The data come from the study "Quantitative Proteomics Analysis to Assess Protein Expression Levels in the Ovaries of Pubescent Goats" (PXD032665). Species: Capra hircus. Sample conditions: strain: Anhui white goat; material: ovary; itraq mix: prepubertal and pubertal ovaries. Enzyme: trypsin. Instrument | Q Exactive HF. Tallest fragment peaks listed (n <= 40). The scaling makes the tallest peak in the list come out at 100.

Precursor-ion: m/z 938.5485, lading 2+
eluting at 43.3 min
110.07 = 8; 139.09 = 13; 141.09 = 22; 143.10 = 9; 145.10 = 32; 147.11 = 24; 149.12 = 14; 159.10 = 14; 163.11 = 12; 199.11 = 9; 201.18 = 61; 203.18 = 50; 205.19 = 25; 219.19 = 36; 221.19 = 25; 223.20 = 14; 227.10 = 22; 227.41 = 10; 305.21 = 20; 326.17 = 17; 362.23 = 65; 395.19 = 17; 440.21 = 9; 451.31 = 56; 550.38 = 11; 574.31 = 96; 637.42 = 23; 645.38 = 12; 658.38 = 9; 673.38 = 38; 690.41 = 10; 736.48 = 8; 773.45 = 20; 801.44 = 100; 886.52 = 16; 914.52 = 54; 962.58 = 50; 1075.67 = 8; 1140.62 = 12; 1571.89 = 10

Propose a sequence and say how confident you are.
[iTRAQ8plex]-GPDVQLPEVSVK[iTRAQ8plex]
Estimated confidence: 99%

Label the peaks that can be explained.
199.11 is int. PE-CO; 227.10 is int. PE; 326.17 is int. PEV; 362.23 is b_1+; 440.21 is int. PDVQ; 451.31 is y_1+; 550.38 is y_2+; 574.31 is b_3+; 637.42 is y_3+; 645.38 is a_4+; 673.38 is b_4+; 736.48 is y_4+; 801.44 is b_5+; 886.52 is a_6+; 914.52 is b_6+; 962.58 is y_6+; 1075.67 is y_7+; 1140.62 is b_8+